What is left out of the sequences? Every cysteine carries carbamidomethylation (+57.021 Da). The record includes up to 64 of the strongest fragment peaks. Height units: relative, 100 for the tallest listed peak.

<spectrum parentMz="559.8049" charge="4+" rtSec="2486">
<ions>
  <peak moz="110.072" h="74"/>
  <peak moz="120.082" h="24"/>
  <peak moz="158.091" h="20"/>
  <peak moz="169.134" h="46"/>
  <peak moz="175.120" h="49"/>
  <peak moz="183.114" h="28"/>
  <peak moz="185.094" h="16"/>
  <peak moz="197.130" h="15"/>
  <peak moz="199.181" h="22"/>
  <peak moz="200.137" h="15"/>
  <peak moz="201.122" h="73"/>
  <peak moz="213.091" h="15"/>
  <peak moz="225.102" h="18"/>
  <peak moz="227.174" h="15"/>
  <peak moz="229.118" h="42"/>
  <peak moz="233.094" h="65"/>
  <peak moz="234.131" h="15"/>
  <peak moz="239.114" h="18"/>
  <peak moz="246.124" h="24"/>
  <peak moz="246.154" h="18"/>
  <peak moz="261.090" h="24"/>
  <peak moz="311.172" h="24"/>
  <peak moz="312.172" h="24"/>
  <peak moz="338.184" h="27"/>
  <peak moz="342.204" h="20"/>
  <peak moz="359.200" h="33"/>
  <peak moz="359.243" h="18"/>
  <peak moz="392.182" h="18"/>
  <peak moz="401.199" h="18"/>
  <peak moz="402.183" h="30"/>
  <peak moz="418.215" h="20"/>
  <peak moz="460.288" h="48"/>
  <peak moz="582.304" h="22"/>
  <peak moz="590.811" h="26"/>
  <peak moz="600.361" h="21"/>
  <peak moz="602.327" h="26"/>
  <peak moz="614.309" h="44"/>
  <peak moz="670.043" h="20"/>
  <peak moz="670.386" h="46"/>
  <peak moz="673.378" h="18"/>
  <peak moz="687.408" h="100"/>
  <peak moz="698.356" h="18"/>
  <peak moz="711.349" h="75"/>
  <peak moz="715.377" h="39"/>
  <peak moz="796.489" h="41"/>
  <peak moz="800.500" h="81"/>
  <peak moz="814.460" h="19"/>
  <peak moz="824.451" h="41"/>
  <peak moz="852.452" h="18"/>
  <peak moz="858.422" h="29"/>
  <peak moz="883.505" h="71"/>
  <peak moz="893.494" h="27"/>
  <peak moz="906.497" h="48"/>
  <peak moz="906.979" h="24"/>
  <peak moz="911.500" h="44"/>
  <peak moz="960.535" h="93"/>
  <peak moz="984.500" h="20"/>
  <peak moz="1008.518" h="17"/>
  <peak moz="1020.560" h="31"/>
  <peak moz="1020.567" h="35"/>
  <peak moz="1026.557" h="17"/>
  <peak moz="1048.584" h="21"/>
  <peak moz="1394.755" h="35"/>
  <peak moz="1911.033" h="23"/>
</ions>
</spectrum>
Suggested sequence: IDPVNFRPLSHCLQVTLAR (0.99)
Mods: only the fixed ones | Formula: C99H162N30O27S | Theoretical neutral mass: 2235.1946 Da | Explained intensity: 47% | Bond coverage: 11 of 18 | Observed mass: 2235.190 Da
Fragment ions: immonium H = 110.072, immonium F = 120.082, y1-NH3 = 158.091, internal PV-CO = 169.134, y1 = 175.120, internal PV = 197.130, a2 = 201.122, b2 = 229.118, y2 = 246.154, internal PVN = 311.172, internal LSH = 338.184, y3 = 359.243, internal CLQ = 402.183, y4 = 460.288, y17 3+ = 670.043, y6-NH3 = 670.386, y6 = 687.408, y7 = 800.500, b7-H2O = 824.451, y15 2+ = 906.497, y8 = 960.535, y12 = 1394.755, y16 = 1911.033

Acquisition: The sample was obtained from Oryctolagus cuniculus. Pooled seminal plasma was resolved by 1D SDS-PAGE into 5 slices, in-gel trypsin digested, and analysed by nano-LC (C18, 30 min gradient) on a TripleTOF 5600 in data-dependent acquisition for a spectral library. Sample details: strain: paternal line R; material: seminal plasma; extract: 1D SDS-PAGE gel slices, in-gel trypsin digest. The protease here was trypsin. Acquisition was done on TripleTOF 5600.